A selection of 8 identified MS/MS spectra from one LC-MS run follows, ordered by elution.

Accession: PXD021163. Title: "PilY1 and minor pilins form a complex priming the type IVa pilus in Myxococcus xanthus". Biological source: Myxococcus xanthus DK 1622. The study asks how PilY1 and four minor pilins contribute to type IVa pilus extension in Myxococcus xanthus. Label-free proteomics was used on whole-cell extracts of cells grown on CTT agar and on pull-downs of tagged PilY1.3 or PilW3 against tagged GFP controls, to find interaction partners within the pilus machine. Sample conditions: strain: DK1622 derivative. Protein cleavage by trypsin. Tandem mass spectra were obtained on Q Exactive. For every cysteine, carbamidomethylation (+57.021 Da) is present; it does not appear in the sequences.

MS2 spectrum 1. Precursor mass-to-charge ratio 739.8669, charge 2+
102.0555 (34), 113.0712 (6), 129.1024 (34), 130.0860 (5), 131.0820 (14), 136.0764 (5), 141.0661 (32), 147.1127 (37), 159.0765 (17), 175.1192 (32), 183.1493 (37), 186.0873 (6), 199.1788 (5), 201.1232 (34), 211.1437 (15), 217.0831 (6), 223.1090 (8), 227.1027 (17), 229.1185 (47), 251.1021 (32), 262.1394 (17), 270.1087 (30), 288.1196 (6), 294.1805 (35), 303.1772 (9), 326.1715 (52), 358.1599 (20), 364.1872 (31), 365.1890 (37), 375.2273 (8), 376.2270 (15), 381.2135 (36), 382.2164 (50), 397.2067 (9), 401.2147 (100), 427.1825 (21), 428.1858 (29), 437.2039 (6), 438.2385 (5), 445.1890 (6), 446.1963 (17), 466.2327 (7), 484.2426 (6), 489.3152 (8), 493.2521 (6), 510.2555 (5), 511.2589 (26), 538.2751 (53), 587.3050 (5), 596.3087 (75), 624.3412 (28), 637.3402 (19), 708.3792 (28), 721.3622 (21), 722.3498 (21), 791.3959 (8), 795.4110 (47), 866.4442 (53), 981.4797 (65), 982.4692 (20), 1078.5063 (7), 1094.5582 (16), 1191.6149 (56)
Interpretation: GTEPLDASAVHPER (confidence 99%)
Assignments: Imm-E (102.0555) | a2 (131.0820) | b2-H2O (141.0661) | b2 (159.0765) | y1 (175.1192) | int PL-CO (183.1493) | int LD-CO (201.1232) | int PL (211.1437) | int EP (227.1027) | int LD (229.1185) | b3-H2O (270.1087) | b3 (288.1196) | int PLD (326.1715) | int PLDA (397.2067) | y3 (401.2147) | int PLDAS (484.2426) | y4 (538.2751) | y11-H2O++ (587.3050) | y11++ (596.3087) | y5 (637.3402) | y6 (708.3792) | y7 (795.4110) | y8 (866.4442) | y9 (981.4797) | b11 (1078.5063) | y10 (1094.5582) | y11 (1191.6149)

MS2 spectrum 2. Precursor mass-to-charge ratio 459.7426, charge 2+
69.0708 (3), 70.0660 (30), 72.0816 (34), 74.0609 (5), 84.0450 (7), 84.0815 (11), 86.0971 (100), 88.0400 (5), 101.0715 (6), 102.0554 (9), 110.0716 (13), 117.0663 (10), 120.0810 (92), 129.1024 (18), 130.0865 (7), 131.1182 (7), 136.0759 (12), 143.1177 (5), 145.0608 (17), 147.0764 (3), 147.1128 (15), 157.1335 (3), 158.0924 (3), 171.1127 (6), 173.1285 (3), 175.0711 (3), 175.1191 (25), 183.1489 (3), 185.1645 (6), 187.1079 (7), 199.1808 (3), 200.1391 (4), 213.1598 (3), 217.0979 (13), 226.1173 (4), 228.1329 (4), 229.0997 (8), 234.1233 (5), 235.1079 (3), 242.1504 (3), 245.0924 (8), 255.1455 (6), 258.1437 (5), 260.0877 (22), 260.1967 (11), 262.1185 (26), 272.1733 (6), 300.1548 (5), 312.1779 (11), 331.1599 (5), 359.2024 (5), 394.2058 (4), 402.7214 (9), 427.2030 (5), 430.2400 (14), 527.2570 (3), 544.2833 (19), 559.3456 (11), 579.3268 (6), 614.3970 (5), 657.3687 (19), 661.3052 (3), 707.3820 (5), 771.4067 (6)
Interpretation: FNLNASPR (confidence 99%)
Assignments: Imm-P (70.0660) | Imm-L/I (86.0971) | Imm-F (120.0810) | y1-NH3 (158.0924) | y1 (175.1191) | int NL-CO (200.1391) | int NL (228.1329) | a2 (234.1233) | b2-NH3 (245.0924) | y2-NH3 (255.1455) | b2 (262.1185) | y2 (272.1733) | y3 (359.2024) | y4 (430.2400) | y5-NH3 (527.2570) | y5 (544.2833) | y6 (657.3687) | y7 (771.4067)

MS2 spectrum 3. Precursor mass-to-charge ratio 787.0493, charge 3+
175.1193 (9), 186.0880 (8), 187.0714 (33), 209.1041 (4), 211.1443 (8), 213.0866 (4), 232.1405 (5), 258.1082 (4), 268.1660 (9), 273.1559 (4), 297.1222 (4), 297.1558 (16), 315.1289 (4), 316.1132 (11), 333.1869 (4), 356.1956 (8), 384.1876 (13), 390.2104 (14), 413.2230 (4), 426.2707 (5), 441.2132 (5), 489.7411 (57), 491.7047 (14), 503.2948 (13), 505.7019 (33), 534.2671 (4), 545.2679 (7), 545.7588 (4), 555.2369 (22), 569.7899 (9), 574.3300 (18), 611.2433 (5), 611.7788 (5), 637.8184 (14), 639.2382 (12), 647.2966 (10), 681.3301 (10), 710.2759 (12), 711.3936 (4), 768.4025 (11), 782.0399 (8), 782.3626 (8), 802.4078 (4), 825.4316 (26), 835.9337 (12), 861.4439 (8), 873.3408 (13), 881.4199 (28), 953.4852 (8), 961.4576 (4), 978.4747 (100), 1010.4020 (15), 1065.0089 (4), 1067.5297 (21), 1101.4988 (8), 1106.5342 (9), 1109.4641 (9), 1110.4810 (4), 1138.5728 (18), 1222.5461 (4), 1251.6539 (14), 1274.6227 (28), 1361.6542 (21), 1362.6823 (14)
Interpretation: GAGEETSGPLVSPAQPPANHEGTR (confidence 90%)
Assignments: y1 (175.1193) | b3 (186.0880) | int AGE (258.1082) | int GPL (268.1660) | b4-H2O (297.1222) | int PAQ (297.1558) | b4 (315.1289) | int GEE (316.1132) | y3 (333.1869) | int SPAQ (384.1876) | y8++ (441.2132) | y9++ (489.7411) | y12++ (637.8184) | y13++ (681.3301) | y16++ (835.9337) | y8 (881.4199) | y9-NH3 (961.4576) | y9 (978.4747) | y10 (1106.5342) | y12 (1274.6227) | y13 (1361.6542)

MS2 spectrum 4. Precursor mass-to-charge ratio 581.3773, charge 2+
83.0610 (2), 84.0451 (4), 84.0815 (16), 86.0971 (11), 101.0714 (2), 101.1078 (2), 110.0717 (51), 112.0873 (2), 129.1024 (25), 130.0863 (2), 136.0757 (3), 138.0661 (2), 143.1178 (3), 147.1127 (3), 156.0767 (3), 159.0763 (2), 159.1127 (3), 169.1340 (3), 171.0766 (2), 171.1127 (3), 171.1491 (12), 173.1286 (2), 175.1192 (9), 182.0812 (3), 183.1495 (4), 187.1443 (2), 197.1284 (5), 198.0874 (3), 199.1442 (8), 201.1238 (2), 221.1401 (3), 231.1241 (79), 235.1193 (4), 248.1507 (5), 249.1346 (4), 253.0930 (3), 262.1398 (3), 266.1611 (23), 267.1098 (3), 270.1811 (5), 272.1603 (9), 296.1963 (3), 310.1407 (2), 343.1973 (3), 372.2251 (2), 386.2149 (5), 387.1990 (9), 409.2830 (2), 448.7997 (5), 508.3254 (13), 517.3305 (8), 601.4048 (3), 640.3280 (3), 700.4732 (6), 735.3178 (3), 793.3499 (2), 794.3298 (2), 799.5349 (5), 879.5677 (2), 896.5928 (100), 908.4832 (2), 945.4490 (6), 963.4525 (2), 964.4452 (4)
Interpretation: KHPVVLVLTR (confidence 99%)
Assignments: Imm-K-NH3 (84.0815) | Imm-L/I (86.0971) | a1 (101.1078) | Imm-H (110.0717) | Imm-R-NH3 (112.0873) | int PV-CO (169.1340) | y1 (175.1192) | int PV (197.1284) | int HP (235.1193) | b2-H2O (248.1507) | b2-NH3 (249.1346) | b2 (266.1611) | int PVV (296.1963) | y3-NH3 (372.2251) | int PVVL (409.2830) | y8++ (448.7997) | y9-H2O++ (508.3254) | y9++ (517.3305) | y5 (601.4048) | y6 (700.4732) | y7 (799.5349) | y8-NH3 (879.5677) | y8 (896.5928)
Looks chimeric with: VVAVEYDPNR [z=2] - b2 (199.1442) | b3 (270.1811) | y3 (386.2149) | y6 (793.3499) | y8 (963.4525)

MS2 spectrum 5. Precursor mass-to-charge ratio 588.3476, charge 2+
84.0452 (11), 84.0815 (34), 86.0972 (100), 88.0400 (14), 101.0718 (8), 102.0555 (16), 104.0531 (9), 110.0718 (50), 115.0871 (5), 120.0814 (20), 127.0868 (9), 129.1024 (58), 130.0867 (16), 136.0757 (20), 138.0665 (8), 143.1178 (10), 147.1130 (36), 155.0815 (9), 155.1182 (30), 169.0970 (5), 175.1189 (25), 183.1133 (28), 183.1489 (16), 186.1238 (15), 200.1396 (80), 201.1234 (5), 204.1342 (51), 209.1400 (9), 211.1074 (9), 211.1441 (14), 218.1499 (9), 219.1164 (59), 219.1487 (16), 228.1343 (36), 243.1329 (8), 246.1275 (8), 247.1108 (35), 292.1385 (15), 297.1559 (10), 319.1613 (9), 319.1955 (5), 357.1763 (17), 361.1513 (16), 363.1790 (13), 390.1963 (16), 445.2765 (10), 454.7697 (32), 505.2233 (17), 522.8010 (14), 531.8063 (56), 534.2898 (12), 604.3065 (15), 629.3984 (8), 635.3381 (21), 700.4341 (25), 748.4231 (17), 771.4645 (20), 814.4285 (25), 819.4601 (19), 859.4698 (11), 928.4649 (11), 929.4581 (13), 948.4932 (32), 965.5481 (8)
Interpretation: IPGHAAALAGLGK (confidence 99%)
Assignments: Imm-K-NH3 (84.0815) | Imm-L/I (86.0972) | Imm-H (110.0718) | y1-H2O (129.1024) | y1-NH3 (130.0867) | y1 (147.1130) | a2 (183.1489) | y2-H2O (186.1238) | y2 (204.1342) | b2 (211.1441) | int GLG (228.1343) | int PGH (292.1385) | int PGHA (363.1790) | y5 (445.2765) | y10++ (454.7697) | y12++ (531.8063) | y7 (629.3984) | y8 (700.4341) | y9 (771.4645) | y11 (965.5481)

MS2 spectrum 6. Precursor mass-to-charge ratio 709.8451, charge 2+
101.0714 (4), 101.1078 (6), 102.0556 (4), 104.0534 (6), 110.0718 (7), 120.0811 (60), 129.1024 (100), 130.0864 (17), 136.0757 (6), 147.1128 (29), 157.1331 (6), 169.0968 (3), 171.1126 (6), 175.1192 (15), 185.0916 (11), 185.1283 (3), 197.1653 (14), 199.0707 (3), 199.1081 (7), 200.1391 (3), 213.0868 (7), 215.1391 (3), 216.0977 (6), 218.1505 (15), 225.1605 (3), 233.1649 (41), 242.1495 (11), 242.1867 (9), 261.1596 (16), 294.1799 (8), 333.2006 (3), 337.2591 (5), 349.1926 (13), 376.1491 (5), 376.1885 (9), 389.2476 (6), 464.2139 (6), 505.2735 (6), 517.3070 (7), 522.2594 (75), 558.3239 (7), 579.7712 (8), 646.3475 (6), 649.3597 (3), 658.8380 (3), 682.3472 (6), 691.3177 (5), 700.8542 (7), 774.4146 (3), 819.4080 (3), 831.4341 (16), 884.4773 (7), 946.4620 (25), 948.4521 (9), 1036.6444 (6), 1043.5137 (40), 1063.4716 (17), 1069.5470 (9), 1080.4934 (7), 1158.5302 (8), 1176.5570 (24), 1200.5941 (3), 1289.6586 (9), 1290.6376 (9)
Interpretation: FLDPDGQEQTLR (confidence 90%)
Assignments: Imm-Q (101.0714) | Imm-E (102.0556) | Imm-F (120.0811) | y1 (175.1192) | int DP-CO (185.0916) | int DP (213.0868) | int TL (215.1391) | a2 (233.1649) | b2 (261.1596) | b3 (376.1885) | y3 (389.2476) | y4 (517.3070) | y9++ (522.2594) | y10++ (579.7712) | y5 (646.3475) | p-H2O++ (700.8542) | y6 (774.4146) | y7 (831.4341) | y8 (946.4620) | y9 (1043.5137) | y10 (1158.5302)

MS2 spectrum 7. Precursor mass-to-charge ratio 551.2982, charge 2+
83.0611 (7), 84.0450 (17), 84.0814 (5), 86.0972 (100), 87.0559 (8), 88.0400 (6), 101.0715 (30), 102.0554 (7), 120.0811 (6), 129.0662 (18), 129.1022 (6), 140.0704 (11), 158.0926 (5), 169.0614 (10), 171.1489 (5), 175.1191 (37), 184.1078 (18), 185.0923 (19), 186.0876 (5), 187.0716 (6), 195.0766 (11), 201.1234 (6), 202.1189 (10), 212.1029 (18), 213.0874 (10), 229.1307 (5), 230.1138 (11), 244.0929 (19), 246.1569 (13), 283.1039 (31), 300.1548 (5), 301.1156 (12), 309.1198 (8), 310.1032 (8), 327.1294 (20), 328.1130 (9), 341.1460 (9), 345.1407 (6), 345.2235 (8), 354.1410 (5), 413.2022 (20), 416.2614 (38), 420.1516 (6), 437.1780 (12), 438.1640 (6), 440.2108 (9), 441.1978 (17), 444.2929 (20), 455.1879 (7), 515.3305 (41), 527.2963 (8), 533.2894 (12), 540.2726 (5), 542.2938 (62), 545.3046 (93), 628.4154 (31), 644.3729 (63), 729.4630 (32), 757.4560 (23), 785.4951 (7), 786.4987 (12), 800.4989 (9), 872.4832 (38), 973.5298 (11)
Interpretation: QTDLVEAVAR (confidence 99%)
Assignments: Imm-E-H2O (84.0450) | Imm-L/I (86.0972) | Imm-D (88.0400) | a1 (101.0715) | Imm-E (102.0554) | y1-NH3 (158.0926) | y1 (175.1191) | a2 (202.1189) | b2-H2O (212.1029) | b2-NH3 (213.0874) | y2-NH3 (229.1307) | b2 (230.1138) | y2 (246.1569) | int VEA (300.1548) | b3-H2O (327.1294) | b3-NH3 (328.1130) | b3 (345.1407) | y3 (345.2235) | y4 (416.2614) | b4-H2O (440.2108) | b4-NH3 (441.1978) | y5-H2O (527.2963) | p-H2O++ (542.2938) | y5 (545.3046) | y6 (644.3729) | y7 (757.4560) | y8 (872.4832) | y9 (973.5298)

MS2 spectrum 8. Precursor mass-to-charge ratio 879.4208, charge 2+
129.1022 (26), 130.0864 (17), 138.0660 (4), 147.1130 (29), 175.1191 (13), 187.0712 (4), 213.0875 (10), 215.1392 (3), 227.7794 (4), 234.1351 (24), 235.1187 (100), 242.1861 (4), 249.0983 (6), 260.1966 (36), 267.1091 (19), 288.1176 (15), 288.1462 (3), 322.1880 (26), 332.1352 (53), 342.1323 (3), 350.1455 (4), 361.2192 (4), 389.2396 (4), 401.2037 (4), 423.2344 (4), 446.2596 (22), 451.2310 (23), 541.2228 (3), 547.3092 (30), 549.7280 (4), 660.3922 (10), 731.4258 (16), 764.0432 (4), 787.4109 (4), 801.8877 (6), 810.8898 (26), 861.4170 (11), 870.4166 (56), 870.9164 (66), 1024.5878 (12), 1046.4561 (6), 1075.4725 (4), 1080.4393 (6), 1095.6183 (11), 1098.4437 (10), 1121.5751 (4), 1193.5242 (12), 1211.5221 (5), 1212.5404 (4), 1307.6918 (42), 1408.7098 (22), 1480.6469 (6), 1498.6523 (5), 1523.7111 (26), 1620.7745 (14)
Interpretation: HPDGTENEFAITGELK (confidence 99%)
Assignments: y1-H2O (129.1022) | y1-NH3 (130.0864) | y1 (147.1130) | int GE (187.0712) | int PD (213.0875) | int IT (215.1392) | b2 (235.1187) | y2-H2O (242.1861) | y2 (260.1966) | int GTE (288.1176) | b3-H2O (332.1352) | b3 (350.1455) | y3 (389.2396) | int ITGE (401.2037) | y4 (446.2596) | y5 (547.3092) | b10++ (549.7280) | y6 (660.3922) | y7 (731.4258) | y15-H2O++ (801.8877) | y15++ (810.8898) | p-H2O++ (870.4166) | p-NH3++ (870.9164) | b10-H2O (1080.4393) | b10 (1098.4437) | y10 (1121.5751) | b11-H2O (1193.5242) | b11 (1211.5221) | y13 (1408.7098) | b14-H2O (1480.6469) | b14 (1498.6523) | y14 (1523.7111) | y15 (1620.7745)